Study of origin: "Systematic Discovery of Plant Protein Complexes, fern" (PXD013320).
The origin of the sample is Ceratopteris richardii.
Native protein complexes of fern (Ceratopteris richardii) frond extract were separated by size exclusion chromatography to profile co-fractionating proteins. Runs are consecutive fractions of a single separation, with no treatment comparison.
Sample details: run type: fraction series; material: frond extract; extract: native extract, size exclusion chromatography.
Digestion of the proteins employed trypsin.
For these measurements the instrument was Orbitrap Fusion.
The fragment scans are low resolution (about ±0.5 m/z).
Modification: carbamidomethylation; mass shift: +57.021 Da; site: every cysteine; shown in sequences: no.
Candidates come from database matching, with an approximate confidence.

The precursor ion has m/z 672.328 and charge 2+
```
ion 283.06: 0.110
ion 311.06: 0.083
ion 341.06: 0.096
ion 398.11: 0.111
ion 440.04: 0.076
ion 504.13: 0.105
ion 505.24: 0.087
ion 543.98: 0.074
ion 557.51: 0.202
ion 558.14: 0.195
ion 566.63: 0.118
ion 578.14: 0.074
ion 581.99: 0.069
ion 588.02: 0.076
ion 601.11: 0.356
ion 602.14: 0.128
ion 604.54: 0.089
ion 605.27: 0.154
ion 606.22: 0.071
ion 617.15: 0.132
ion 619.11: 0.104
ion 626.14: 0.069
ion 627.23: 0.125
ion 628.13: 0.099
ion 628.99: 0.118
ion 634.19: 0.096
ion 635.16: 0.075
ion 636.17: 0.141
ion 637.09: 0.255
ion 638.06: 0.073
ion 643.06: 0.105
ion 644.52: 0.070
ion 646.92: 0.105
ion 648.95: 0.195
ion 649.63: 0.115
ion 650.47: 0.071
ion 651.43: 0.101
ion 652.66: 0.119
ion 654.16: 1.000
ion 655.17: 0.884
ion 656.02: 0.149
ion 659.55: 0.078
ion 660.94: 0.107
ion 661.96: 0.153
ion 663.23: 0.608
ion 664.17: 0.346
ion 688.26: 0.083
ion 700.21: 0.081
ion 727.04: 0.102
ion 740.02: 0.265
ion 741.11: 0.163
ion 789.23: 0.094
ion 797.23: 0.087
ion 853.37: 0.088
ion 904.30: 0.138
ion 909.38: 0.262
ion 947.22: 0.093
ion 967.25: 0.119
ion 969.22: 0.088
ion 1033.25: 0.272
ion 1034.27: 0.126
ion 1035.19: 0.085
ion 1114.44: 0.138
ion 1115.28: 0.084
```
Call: FYEDTALESIR
Assignment confidence: 0.99
Mods: none; Calculated monoisotopic mass: 1342.6405 Da; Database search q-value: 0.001; Observed mass: 1342.641 Da; Order not fixed by the main ion series: F1-Y2, S9-R11
Annotated peaks: prec-18(2+) at 663.23, y9 at 1033.25, y8 at 904.30, y5 at 617.15, y9 13C at 1034.27, a2 at 283.06, y4 at 504.13, b6 at 727.04, y7 at 789.23, b8 at 969.22, b2 at 311.06, y6 at 688.26, b3 at 440.04